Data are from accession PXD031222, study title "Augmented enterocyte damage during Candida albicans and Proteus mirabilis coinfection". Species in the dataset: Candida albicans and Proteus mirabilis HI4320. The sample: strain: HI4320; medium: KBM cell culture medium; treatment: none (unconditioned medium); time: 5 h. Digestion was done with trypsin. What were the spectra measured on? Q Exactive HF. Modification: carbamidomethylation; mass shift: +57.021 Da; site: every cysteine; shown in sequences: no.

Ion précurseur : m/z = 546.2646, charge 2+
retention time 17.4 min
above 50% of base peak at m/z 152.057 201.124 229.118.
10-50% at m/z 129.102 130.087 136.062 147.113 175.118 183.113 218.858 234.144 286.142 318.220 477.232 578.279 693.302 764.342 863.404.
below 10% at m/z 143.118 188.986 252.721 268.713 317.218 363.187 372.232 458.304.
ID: VEVADTNESK [99%]
Mods: none; Calculated monoisotopic mass: 1090.5142 Da; Share of listed intensity explained: 64%; Bonds covered: 8 of 9; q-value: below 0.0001; Species: Proteus mirabilis; Neutral mass: 1090.515 Da; Order not shown by the fragments: V1-E2
Peak assignments: y1-H2O = 129.102; y1-NH3 = 130.087; y1 = 147.113; a2 = 201.124; b2 = 229.118; y2 = 234.144; internal VAD = 286.142; y3 = 363.187; y4 = 477.232; y5 = 578.279; y6 = 693.302; y7 = 764.342; y8 = 863.404